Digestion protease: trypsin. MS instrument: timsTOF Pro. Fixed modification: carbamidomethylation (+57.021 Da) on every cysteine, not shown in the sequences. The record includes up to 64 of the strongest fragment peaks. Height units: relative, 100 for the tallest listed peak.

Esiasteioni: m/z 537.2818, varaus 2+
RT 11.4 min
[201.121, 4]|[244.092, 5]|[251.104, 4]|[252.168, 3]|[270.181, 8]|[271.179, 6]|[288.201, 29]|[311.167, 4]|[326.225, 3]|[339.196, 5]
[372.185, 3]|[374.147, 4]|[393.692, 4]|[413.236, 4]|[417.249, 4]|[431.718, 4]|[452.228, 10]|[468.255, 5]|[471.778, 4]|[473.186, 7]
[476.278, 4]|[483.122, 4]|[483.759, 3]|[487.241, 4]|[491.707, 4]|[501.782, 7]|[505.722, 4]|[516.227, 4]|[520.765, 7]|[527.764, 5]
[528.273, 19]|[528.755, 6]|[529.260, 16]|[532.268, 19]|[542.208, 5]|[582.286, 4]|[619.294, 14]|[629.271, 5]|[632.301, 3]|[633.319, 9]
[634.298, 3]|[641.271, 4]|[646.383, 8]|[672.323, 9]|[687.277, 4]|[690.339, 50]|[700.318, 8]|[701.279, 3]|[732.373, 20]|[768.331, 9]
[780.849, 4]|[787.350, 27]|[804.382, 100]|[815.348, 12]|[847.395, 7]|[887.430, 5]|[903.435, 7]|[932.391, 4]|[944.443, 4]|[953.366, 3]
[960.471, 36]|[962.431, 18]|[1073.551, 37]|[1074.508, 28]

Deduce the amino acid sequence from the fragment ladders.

In neutral form, the 2+ precursor at m/z 537.2818 has a mass of 1072.549 Da.

y ladder, read from the C-terminal end, beginning with water plus a proton (19.018):
y2 288.201: +269.183 = a gap that fits L/I + R (order open)
y3 417.249: +129.048 = E
y4 532.268: +115.019 = D
y5 633.319: +101.051 = T
y6 690.339: +57.020 = G
y7 804.382: +114.043 = N
y 960.471: +156.089 = a gap that fits R, or G + V (order open)
Interval from the last y ion to the full peptide (MH+): 113.09 = L/I

Sequence with mass gaps: L(156.089 Da)NGTDE(269.183 Da). Each L may be isoleucine.

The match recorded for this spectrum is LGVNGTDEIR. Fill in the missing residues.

Gap 156.089 -> GV (156.090)
Gap 269.183 -> IR (269.185)
Its calculated mass is 1072.551 Da, and the precursor gives 1072.549.

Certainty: 99%
Labelled peaks: b(3)-H2O = 252.168, b(3) = 270.181, y(2)-NH3 = 271.179, y(2) = 288.201, int. VNGT = 372.185, y(7)-H2O^2+ = 393.692, y(3) = 417.249, y(8)^2+ = 452.228, parent-H2O^2+ = 528.273, y(4) = 532.268, y(5) = 633.319, y(6)-H2O = 672.323, y(6) = 690.339, y(7)-NH3 = 787.350, y(7) = 804.382, y(9) = 960.471, parent = 1073.551